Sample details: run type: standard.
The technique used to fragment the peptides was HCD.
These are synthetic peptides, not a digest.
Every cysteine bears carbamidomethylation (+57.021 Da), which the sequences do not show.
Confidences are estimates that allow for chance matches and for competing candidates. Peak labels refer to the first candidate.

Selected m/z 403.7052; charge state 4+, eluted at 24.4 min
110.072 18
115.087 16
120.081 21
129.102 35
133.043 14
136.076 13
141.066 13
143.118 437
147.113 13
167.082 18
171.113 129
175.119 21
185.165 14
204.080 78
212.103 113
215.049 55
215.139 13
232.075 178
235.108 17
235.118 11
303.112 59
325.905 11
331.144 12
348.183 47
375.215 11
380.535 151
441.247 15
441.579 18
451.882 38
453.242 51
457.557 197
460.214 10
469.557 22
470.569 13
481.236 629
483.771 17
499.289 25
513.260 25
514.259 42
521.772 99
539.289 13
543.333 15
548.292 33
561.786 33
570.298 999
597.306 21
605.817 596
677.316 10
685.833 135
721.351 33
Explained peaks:
y1 +R	175.12
y7²⁺	453.24
y8²⁺ +H	521.77
y8³⁺	348.18
y9²⁺ +P	570.30
y9³⁺	380.54
y10²⁺ +A	605.82
y11²⁺ +C	685.83
y11³⁺	457.56
y12²⁺ +A	721.35
y12³⁺	481.24
y13³⁺ +V	514.26
b2 +AV	171.11
y8-NH3²⁺	513.26
y9-NH3²⁺	561.79
y10-NH3²⁺	597.31
y11-NH3²⁺	677.32
a2	143.12
int. AC-CO	204.08
int. AC	232.08
int. PH	235.12
int. ACA	303.11
int. VAC	331.14
imm H	110.07
imm F	120.08
imm C(cam)	133.04
Top candidate: AVACAPHCFGPRLR - 99%
Modified residues: only the fixed ones
Calculated monoisotopic mass: 1610.7922 Da
Mass error: -0.3 ppm
Matched intensity: 88%
Bonds covered: 8 of 13